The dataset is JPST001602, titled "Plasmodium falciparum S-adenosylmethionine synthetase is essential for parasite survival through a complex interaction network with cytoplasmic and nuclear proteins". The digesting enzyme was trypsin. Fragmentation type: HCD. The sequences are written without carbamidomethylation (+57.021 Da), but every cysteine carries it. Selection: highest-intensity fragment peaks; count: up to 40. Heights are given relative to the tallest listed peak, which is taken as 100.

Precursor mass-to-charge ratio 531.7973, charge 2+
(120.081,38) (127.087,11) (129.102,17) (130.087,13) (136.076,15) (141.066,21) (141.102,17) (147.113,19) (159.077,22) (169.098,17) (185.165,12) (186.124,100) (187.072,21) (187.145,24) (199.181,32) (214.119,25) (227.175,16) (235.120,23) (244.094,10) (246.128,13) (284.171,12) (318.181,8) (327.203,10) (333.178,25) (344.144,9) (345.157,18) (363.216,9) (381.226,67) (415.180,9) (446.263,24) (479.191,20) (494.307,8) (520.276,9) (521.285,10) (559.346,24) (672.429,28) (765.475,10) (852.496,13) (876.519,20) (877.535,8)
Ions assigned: y1+ +K = 147.113 | y3+ +EG = 333.178 | y4+ +L = 446.263 | y5+ +L = 559.346 | y6+ +L = 672.429 | y8+ +GF = 876.519 | b2+ +DA = 187.072 | b3+ +G = 244.094 | y1-H2O+ = 129.102 | y1-NH3+ = 130.087 | y2-H2O+ = 186.124 | a2+ = 159.077 | int. GFL = 318.181 | Imm-F = 120.081
Putative IDs:
1. DAGFLLLEGK, 0.99
PTMs: none
Calculated mass: 1061.5757 Da
Explained intensity: 46%
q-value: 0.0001
Neutral mass: 1061.580 Da
Looks chimeric with: NVLLDDASSALLPHK [z=3] - b2+ = 214.119 | y2+ = 284.171 | b3+ = 327.203 | y3+ = 381.226 | y4+ = 494.307 | y8+ = 852.496